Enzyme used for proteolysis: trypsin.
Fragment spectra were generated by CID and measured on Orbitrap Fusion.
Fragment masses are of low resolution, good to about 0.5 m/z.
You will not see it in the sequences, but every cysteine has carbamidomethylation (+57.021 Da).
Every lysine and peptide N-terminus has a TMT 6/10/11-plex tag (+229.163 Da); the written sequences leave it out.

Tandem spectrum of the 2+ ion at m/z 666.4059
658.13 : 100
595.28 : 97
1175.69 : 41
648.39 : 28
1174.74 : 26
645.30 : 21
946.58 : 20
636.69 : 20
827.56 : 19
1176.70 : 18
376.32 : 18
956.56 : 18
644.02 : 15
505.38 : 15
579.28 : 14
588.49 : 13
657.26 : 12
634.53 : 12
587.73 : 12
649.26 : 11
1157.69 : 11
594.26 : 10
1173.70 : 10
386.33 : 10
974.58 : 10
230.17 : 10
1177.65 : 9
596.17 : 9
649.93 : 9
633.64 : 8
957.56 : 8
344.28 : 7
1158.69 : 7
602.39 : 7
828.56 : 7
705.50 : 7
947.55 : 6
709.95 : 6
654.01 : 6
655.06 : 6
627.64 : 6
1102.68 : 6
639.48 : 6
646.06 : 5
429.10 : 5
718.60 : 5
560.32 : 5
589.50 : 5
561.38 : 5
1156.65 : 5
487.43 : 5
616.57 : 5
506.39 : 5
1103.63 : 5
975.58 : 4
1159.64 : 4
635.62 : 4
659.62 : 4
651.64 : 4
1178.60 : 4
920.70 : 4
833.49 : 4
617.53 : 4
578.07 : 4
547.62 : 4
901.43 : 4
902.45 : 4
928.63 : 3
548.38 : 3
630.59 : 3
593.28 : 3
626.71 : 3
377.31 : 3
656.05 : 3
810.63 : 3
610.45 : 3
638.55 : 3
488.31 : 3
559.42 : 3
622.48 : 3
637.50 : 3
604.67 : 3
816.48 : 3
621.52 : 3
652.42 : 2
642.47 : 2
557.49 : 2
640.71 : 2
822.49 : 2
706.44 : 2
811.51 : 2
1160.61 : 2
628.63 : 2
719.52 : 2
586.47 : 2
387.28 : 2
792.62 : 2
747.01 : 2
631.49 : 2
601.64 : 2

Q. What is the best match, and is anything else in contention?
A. RLQAEEK (fairly high, 95%)

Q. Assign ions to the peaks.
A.
376.32: y1
377.31: y1 iso1
386.33: b1
387.28: b1 iso1
505.38: y2
506.39: y2 iso1
610.45: b3-NH3
634.53: y3
635.62: y3 iso1
657.26: precursor-H2O++
705.50: y4
706.44: y4 iso1
816.48: y5-NH3
827.56: b5
828.56: b5 iso1
833.49: y5
946.58: y6
947.55: y6 iso1
956.56: b6
957.56: b6 iso1

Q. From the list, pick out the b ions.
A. b1, b5 and b6.